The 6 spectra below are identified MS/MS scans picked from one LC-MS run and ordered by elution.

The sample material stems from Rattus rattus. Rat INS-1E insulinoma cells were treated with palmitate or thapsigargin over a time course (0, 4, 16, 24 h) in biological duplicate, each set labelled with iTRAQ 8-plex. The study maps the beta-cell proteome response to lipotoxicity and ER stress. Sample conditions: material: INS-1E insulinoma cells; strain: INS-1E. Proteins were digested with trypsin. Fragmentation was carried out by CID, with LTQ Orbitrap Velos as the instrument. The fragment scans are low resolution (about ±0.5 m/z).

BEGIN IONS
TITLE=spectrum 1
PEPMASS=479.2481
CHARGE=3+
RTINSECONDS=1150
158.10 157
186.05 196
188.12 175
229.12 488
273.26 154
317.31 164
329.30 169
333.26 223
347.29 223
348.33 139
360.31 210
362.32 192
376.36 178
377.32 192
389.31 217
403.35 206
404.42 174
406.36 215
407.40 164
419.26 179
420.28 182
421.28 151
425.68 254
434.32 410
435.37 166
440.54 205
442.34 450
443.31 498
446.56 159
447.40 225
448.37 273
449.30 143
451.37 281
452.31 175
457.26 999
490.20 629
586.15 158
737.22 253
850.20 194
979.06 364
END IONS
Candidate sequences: {"[+304.2054]-ESTDLEPGAGR": "very strong"}
Chemical formula: C52[13C]7H98N17[15N]O23 | Theoretical neutral mass: 1434.7257 Da | Precursor mass error: -2.3 ppm | Matched intensity: 38% | Stretches of unproven order: S2-D4, G8-R11
Interpreted peaks: 360.31 [y4], 457.26 [y5], 229.12 [y5^2], 586.15 [y6], 434.32 [b1], 737.22 [b4], 850.20 [b5], 425.68 [b5^2], 490.20 [b6^2], 158.10 [y1-NH3], 435.37 [b1+i]

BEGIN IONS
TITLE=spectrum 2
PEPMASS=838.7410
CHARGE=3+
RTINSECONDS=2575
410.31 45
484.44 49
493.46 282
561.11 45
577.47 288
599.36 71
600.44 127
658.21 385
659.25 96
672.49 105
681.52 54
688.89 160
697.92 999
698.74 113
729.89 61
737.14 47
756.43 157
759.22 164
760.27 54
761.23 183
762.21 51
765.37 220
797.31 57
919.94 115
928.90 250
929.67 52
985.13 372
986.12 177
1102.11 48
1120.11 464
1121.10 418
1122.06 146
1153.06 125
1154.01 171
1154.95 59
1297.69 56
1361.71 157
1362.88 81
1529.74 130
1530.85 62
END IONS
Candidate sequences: {"[+304.2054]-M[+15.9949]FPEPPTPGSPAPETPPDSSR": "strong"}
Chemical formula: C103[13C]7H168N27[15N]O37S | Theoretical neutral mass: 2513.2051 Da | Precursor mass error: -1.6 ppm | Matched intensity: 68% | Protein: Synaptotagmin-5 (Syt5, P47861) | Stretches of unproven order: M1-F2, P3-T7, G9-S10, P13-E14, P17-R21
Interpreted peaks: 561.11 [y5], 658.21 [y6], 759.22 [y7], 985.13 [y9], 493.46 [y9^2], 577.47 [y11^2], 1297.69 [y13], 697.92 [y14^2], 599.36 [b2], 1361.71 [b10], 681.52 [b10^2], 729.89 [b11^2], 1529.74 [b12], 765.37 [b12^2], 928.90 [b15^2], 688.89 [y14-H2O^2], 672.49 [b10-H2O^2], 756.43 [b12-H2O^2], 919.94 [b15-H2O^2], 659.25 [y6+i], 760.27 [y7+i], 986.12 [y9+i], 1362.88 [b10+i], 1530.85 [b12+i]

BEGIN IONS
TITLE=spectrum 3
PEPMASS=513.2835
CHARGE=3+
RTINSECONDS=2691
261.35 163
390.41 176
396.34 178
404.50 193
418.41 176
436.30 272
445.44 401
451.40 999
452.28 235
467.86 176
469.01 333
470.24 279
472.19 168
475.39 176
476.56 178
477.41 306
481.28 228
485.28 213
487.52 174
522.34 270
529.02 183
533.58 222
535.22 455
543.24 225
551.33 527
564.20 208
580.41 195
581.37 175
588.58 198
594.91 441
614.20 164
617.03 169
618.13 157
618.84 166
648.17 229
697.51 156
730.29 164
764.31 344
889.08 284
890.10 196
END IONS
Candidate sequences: {"[+304.2054]-EDEVLLVSSSR": "strong"}
Chemical formula: C58[13C]7H112N17[15N]O24 | Theoretical neutral mass: 1536.8302 Da | Precursor mass error: -1.0 ppm | Matched intensity: 13% | Stretches of unproven order: E1-L5, S8-R11
Interpreted peaks: 436.30 [y4], 535.22 [y5], 648.17 [y6], 445.44 [b5^2]

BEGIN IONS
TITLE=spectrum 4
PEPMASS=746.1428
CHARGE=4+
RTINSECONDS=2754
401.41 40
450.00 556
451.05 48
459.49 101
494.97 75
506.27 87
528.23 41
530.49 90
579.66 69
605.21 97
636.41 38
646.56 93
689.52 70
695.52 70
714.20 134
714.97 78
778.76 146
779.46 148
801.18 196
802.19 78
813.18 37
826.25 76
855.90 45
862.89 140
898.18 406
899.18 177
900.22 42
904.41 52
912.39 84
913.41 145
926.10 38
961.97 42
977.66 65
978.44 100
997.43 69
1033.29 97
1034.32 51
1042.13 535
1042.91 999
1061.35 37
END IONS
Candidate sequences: {"[+304.2054]-LQADQGAAVLREPATEEPPVVSEDR": "very strong"}
Chemical formula: C120[13C]7H209N36[15N]O45 | Theoretical neutral mass: 2980.5408 Da | Precursor mass error: +0.4 ppm | Matched intensity: 67% | Protein: Phosphatidylinositol 4-kinase type 2-beta (Pi4k2b, Q5XIL2) | Stretches of unproven order: L1-Q5, G6-A7, R11-E12, P13-A14, P19-V20, S22-R25
Interpreted peaks: 506.27 [y4], 605.21 [y5], 801.18 [y7], 898.18 [y8], 450.00 [y8^2], 855.90 [y15^2], 912.39 [y16^2], 961.97 [y17^2], 997.43 [y18^2], 1061.35 [y20^2], 778.76 [b12^2], 862.89 [b14^2], 913.41 [b15^2], 978.44 [b16^2], 1042.91 [b17^2], 528.23 [b2-H2O], 714.20 [b4-H2O or b11^2], 1033.29 [y19^2 or b17-H2O^2], 802.19 [y7+i], 899.18 [y8+i]

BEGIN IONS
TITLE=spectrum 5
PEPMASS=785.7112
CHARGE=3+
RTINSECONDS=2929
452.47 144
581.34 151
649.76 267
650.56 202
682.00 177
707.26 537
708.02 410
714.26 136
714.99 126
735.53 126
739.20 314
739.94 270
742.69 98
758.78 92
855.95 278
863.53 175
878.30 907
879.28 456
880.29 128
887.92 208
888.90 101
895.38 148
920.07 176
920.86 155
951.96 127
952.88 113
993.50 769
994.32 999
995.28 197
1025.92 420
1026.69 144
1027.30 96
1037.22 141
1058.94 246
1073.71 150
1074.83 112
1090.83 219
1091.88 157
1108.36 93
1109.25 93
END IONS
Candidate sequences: {"[+304.2054]-FEAM[+15.9949]ERYDDAIQLYDR": "very strong"}
Chemical formula: C96[13C]7H155N26[15N]O34S | Theoretical neutral mass: 2354.1156 Da | Precursor mass error: -1.6 ppm | Matched intensity: 37% | Protein: ER membrane protein complex subunit 2 (Emc2, B0BNG0) | Stretches of unproven order: A3-E5, R6-Y7, A10-Q12, Y14-R16
Interpreted peaks: 878.30 [y7], 993.50 [y8], 1108.36 [y9], 714.26 [y11^2], 887.92 [y14^2], 452.47 [b1], 581.34 [b2], 682.00 [b8^2], 739.20 [b9^2], 895.38 [b12^2], 951.96 [b13^2], 879.28 [y7+i]

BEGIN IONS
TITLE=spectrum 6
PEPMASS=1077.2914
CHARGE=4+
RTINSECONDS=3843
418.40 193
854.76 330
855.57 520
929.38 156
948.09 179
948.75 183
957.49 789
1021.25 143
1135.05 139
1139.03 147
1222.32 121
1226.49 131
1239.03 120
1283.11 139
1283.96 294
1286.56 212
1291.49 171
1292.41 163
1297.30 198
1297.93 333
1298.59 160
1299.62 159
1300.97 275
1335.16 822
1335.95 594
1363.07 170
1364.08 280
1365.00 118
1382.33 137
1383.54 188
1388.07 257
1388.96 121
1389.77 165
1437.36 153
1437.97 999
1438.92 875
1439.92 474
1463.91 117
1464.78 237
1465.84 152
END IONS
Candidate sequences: {"[+304.2054]-LC[+57.0215]QGEELQSDRDETGAYLIDRDPTYFGPILNFLR": "strong"}
Chemical formula: C183[13C]7H293N50[15N]O61S | Theoretical neutral mass: 4305.1319 Da | Precursor mass error: +1.1 ppm | Matched intensity: 37% | Protein: Potassium channel tetramerization domain containing 17 (Kctd17, A0A8I6AKZ1) | Stretches of unproven order: C2-E5, E6-D10, R11-D12, E13-D22, P23-R34
Interpreted peaks: 1437.97 [y12], 1286.56 [y22^2], 1139.03 [y29^3], 1297.30 [y33^3], 418.40 [b1], 1464.78 [b10], 957.49 [b22^3], 854.76 [y7-H2O or y14^2], 1438.92 [y12+i], 1465.84 [b10+i]